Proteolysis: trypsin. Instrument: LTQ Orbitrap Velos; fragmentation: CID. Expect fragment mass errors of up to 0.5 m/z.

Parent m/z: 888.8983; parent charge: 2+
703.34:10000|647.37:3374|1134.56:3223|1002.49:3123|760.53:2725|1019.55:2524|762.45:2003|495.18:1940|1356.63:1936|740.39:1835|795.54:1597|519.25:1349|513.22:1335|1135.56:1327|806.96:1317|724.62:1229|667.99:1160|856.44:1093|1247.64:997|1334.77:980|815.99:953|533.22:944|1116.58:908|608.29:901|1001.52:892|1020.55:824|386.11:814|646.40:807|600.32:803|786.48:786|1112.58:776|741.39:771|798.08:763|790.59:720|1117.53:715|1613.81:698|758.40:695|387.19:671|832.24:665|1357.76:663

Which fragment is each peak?
519.25 is y4; 647.37 is y5; 762.45 is y6; 1019.55 is y8; 1134.56 is y9; 1247.64 is y10; 1334.77 is y11; 667.99 is y11(2+); 760.53 is y13(2+); 758.40 is b7; 1001.52 is y8-H2O; 1002.49 is y8-NH3; 1116.58 is y9-H2O; 513.22 is b5-NH3; 740.39 is b7-H2O; 1112.58 is b10-H2O; 1356.63 is b12-NH3; 1613.81 is b14-NH3; 815.99 is b14(2+) or y14-H2O(2+); 1020.55 is y8 13C; 1135.56 is y9 13C; 1357.76 is b12-NH3 13C

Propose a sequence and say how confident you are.
QEANSLDQEDKDQEK
Reliability: secure
Other possibilities: none

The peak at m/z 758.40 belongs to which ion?
m/z 758.40: b7, the first 7 residues (QEANSLD), charge 1+.

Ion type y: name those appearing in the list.
y4, y5, y6, y8, y9, y10, y11 and y13.